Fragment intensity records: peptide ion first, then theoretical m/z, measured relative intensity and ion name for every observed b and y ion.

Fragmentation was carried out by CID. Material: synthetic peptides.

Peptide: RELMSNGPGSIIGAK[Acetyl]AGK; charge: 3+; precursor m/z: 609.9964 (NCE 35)
204.134 70 y2
258.661 20 y5^2+
275.171 80 y3
286.151 20 b2
287.171 10 y6^2+
343.713 170 y7^2+
394.690 40 b7^2+
399.235 30 b3
400.255 80 y8^2+
443.216 40 b8^2+
443.771 50 y9^2+
445.277 170 y4
471.727 50 b9^2+
472.282 60 y10^2+
515.243 140 b10^2+
516.314 200 y5
520.809 240 y11^2+
530.276 60 b4
549.319 170 y12^2+
571.785 789 b11^2+
573.336 909 y6
617.308 10 b5
628.327 629 b12^2+
649.857 70 y14^2+
656.838 150 b13^2+
686.420 999 y7
692.356 170 b14^2+
715.377 50 y15^2+
731.350 60 b6
771.919 50 y16^2+
777.409 290 b15^2+
788.372 70 b7
799.504 150 y8
812.927 340 b16^2+
836.440 20 y17^2+
841.438 370 b17^2+
885.425 30 b8
886.536 30 y9
942.446 30 b9
943.557 40 y10
1029.478 30 b10
1040.610 20 y11
1142.562 80 b11
1255.646 10 b12

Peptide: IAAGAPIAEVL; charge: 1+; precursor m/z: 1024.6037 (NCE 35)
481.277 30 b6
594.361 120 b7
641.387 400 y6
665.398 130 b8
712.424 30 y7
769.445 50 y8
794.441 340 b9
840.483 120 y9
893.509 999 b10
911.520 10 y10

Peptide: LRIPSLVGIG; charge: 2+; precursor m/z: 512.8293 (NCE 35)
189.123 20 y2
246.145 30 y3
270.192 10 b2
284.184 10 b5^2+
340.726 10 b6^2+
345.213 20 y4
383.277 60 b3
390.261 20 b7^2+
418.771 150 b8^2+
456.287 40 y9^2+
458.297 10 y5
475.313 999 b9^2+
480.329 50 b4
642.382 30 y7
680.445 30 b6
755.466 10 y8
779.514 130 b7
836.535 130 b8